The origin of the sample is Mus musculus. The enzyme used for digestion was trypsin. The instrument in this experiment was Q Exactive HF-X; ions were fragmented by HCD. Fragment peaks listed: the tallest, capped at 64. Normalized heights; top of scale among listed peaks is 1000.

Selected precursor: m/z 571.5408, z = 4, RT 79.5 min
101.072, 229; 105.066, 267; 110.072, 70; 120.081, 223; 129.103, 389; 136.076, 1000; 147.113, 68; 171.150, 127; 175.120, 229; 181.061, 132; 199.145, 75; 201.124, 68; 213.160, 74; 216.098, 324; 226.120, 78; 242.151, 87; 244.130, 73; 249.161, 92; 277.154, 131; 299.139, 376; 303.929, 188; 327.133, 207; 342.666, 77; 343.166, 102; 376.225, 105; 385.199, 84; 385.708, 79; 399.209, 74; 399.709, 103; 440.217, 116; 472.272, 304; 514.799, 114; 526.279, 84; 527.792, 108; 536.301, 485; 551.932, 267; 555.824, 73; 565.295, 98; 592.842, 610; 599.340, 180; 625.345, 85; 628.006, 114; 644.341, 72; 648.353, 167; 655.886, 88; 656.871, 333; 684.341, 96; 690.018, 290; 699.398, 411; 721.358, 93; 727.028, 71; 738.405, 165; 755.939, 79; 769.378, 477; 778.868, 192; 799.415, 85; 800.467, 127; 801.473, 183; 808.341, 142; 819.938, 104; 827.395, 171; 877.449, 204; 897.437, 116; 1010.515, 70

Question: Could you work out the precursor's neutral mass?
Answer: Taking the proton mass 1.00728 off the m/z and then multiplying by 4 gives 2282.134 Da.

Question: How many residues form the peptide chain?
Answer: Peptide length = 19 residues.

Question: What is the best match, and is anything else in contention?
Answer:
1) SQADKDYYQLQAVLEAERR, high

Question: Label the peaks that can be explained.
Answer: imm Y 136.076 | y10(2+) 592.842 | y9(2+) 536.301 | y11(2+) 656.871 | b2 216.098 | y8(2+) 472.272 | y17(3+) 690.018 | imm Q 101.072 | y1 175.120 | y14(2+) 877.449 | y11-NH3(2+) 648.353 | y12(2+) 738.405 | b7 808.341 | y15(3+) 628.006 | y9-NH3(2+) 527.792 | y13(2+) 819.938

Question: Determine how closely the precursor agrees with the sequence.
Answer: The error is +2.2 ppm, given a calculated m/z of 571.5396.

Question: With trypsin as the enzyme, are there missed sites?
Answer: The peptide has 2, after K5 and R18.

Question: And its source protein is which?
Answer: Rho-associated protein kinase 1 (Rock1, P70335), residues 597 to 615.

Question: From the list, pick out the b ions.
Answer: b2 and b7.